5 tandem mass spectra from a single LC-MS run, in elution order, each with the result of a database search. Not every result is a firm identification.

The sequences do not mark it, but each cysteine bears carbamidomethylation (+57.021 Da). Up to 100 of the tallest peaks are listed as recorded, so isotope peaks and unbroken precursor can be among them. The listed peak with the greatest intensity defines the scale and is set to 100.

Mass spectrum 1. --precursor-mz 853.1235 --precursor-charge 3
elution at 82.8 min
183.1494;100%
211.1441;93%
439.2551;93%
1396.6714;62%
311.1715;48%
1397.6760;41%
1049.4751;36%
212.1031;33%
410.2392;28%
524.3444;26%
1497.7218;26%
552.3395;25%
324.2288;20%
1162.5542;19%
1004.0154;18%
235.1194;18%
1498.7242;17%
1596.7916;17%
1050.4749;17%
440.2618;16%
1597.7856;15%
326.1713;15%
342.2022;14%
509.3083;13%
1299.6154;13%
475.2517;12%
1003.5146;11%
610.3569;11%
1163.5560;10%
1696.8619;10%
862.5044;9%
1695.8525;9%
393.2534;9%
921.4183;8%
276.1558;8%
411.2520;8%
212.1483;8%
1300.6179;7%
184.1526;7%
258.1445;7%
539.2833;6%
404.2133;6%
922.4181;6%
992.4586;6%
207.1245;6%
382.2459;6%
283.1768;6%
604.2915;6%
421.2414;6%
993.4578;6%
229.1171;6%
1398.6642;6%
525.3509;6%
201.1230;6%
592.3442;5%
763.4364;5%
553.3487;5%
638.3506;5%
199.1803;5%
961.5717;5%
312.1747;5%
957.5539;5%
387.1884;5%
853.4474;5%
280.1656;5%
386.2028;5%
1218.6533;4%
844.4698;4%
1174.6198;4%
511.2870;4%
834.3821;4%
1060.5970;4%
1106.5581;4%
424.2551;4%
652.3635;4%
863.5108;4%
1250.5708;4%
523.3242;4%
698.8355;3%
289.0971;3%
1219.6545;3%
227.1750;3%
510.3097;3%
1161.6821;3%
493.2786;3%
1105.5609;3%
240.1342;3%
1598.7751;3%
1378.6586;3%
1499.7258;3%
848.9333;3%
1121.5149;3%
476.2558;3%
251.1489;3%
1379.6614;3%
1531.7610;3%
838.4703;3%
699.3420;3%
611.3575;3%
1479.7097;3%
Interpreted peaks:
y2 276.1558
y3 404.2133
y4 475.2517
y5 604.2915
y7 834.3821
y8 921.4183
y9 992.4586
y10 1049.4751
y11 1162.5542
y12 1299.6154
y13 1396.6714
y13++ 698.8355
y14 1497.7218
y15 1596.7916
y16 1695.8525
y19++ 1003.5146
b2 211.1441
b3 324.2288
b4 439.2551
b5 552.3395
b7 763.4364
b8 862.5044
b9 961.5717
b11 1161.6821
y2-H2O 258.1445
y3-H2O 386.2028
y3-NH3 387.1884
y13-H2O 1378.6586
y14-H2O 1479.7097
b4-H2O 421.2414
a2 183.1494
a5 524.3444
internal-LL-CO 199.1803
internal-VT 201.1230
internal-PH-CO 207.1245
internal-PN 212.1031
internal-LL 227.1750
internal-LD 229.1171
internal-PH 235.1194
internal-HL 251.1489
internal-PNV 311.1715
internal-DLP 326.1713
internal-LLD 342.2022
internal-PNVV 410.2392
internal-LPNV 424.2551
internal-PNVVV 509.3083
internal-PNVVVT 610.3569
a2 isotope 184.1526
b2 isotope 212.1483
internal-PNV isotope 312.1747
b4 isotope 440.2618
y4 isotope 476.2558
internal-PNVVV isotope 510.3097
a5 isotope 525.3509
internal-PNVVVT isotope 611.3575
y13++ isotope 699.3420
b8 isotope 863.5108
y8 isotope 922.4181
y9 isotope 993.4578
y19++ isotope 1004.0154
y10 isotope 1050.4749
y11 isotope 1163.5560
y12 isotope 1300.6179
y13-H2O isotope 1379.6614
y13 isotope 1397.6760
y14 isotope 1498.7242
y14 2nd isotope 1499.7258
y15 isotope 1597.7856
y16 isotope 1696.8619
Proposed sequence: PLLDLPNVVVTPHLGASTEEAQEK (high, 90%)

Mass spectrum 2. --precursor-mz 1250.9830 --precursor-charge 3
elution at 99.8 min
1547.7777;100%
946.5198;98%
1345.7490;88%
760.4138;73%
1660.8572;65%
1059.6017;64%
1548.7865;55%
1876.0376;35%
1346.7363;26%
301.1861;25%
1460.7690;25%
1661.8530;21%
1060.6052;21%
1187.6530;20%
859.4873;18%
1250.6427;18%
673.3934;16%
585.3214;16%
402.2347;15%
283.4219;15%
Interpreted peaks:
y3 301.1861
y4 402.2347
y7 673.3934
y8 760.4138
y9 859.4873
y10 946.5198
y11 1059.6017
y12 1187.6530
y14 1345.7490
y15 1460.7690
y16 1547.7777
y17 1660.8572
b5 585.3214
y11 isotope 1060.6052
y16 isotope 1548.7865
y17 isotope 1661.8530
Proposed sequence: LLKDDVSDEYRN(deam)VITLSGALSDGTQLSVSGTLTGPK (low, 50%) / LLKDDVSDEYRNVITLSGALSDGTQLSVSGTLTGPK via the M+1 peak (very low, 25%) / LLKDDVSDEYRNVITLSGALSDGTQ(deam)LSVSGTLTGPK (very low, 10%)

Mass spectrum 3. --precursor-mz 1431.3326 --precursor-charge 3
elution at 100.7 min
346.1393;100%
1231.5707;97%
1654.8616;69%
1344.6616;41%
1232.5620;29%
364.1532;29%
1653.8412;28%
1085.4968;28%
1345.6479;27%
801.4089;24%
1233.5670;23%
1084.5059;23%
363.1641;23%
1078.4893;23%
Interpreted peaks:
y11 1084.5059
y12 1231.5707
y13 1344.6616
y16 1653.8412
b3 364.1532
b3-H2O 346.1393
Proposed sequence: DFTQPGGPQSYIYDASM(ox)NYQAQGTPLVIFGGKEYGSGSSR via the M+2 peak (low, 50%)

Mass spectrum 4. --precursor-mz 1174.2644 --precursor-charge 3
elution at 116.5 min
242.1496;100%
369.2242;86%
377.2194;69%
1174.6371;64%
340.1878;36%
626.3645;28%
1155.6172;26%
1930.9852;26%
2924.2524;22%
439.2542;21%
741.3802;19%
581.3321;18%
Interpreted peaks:
y3 369.2242
y6 626.3645
y7 741.3802
y11 1155.6172
b3 242.1496
internal-PEI 340.1878
internal-PEIV 439.2542
Proposed sequence: ALGYPEIVIDGAEFDPQLHEAVSVVEDASVPPR via the M+1 peak (low, 50%) / ALGYPEIVIDGAEFDPQ(deam)LHEAVSVVEDASVPPR (very low, 10%)

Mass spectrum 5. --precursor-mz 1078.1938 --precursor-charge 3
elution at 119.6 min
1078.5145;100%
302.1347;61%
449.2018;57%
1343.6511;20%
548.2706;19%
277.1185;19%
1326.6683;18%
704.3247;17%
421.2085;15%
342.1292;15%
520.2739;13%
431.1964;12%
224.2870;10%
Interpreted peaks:
y6 704.3247
b3 302.1347
b4 449.2018
b5 548.2706
b4-H2O 431.1964
a4 421.2085
a5 520.2739
internal-EF 277.1185
internal-PED 342.1292
Proposed sequence: TAEFVPLPEDPAGFVSGMIEGLRN(deam)NQGTER (very low, 25%) / TAEFVPLPEDPAGFVSGMIEGLRNN(deam)QGTER (very low, 15%) / TAEFVPLPEDPAGFVSGMIEGLRNNQGTER via the M+1 peak (very low, 15%)

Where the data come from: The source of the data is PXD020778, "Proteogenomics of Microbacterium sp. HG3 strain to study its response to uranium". The sample originates from Microbacterium sp. Experimental condition: strain: HG3. Peptides were generated by digestion with trypsin. Tandem mass spectra were obtained on Q Exactive HF.